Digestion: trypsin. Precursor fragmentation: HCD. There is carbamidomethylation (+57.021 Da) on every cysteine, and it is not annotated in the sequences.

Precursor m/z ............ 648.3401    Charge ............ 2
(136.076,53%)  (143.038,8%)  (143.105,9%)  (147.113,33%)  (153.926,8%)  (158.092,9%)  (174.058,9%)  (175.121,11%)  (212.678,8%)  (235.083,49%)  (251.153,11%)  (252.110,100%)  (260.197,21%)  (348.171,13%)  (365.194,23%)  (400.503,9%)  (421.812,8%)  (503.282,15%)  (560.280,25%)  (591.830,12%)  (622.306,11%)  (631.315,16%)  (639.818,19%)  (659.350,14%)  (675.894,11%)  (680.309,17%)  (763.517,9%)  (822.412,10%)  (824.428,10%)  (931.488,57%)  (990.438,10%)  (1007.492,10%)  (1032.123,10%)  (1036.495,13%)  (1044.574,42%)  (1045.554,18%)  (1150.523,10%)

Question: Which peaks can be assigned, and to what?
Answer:
y1: 147.11
y2: 260.20
y4: 503.28
y8: 931.49
y9: 1044.57
b2: 252.11
b3: 365.19
b6: 680.31
b9: 1036.50
b2-NH3: 235.08
b3-NH3: 348.17
p-NH3^2: 639.82
HL internal: 251.15

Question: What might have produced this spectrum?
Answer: NHLSNNLNEIK
Certainty: 0.99

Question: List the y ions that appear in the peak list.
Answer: y1, y2, y4, y8 and y9.